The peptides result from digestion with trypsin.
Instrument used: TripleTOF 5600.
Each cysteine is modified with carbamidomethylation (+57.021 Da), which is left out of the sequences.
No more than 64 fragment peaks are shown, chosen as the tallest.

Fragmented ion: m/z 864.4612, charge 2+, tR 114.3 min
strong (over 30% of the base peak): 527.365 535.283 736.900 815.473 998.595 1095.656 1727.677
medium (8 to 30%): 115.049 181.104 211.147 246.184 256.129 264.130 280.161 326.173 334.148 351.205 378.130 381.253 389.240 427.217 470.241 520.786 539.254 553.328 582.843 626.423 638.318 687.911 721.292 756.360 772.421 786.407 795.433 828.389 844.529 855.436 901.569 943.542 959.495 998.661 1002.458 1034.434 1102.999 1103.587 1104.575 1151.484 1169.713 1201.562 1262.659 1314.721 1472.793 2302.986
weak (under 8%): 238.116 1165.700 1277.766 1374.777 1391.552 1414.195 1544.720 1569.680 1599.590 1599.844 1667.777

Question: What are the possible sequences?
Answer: SPAPLS[Phospho]PPGFAVPLAVK
Assignment confidence: confident, 99%
Competing matches: none

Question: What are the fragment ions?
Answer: 238.116 = b3-H2O | 246.184 = y2 | 256.129 = b3 | 381.253 = AVPL internal | 470.241 = PPGFA internal | 527.365 = y5 | 535.283 = b6-H3PO4 | 582.843 = y12-H3PO4^2 | 626.423 = y6 | 687.911 = y14-H3PO4^2 | 736.900 = y14^2 | 772.421 = y15^2 | 786.407 = b9-H3PO4 | 815.473 = prec-H3PO4^2 | 844.529 = y8 | 998.595 = y10 | 1095.656 = y11 | 1103.587 = b12-H3PO4 | 1201.562 = b12 | 1262.659 = y12 | 1277.766 = y13-H3PO4 | 1472.793 = y14

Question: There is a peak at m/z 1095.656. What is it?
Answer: The ion y11 gives the peak at m/z 1095.656; it corresponds to the last 11 residues (PPGFAVPLAVK), charge 1+.

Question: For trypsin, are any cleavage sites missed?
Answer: It has none.

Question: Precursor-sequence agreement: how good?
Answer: Calculated m/z 864.4602 implies an error of +1.1 ppm.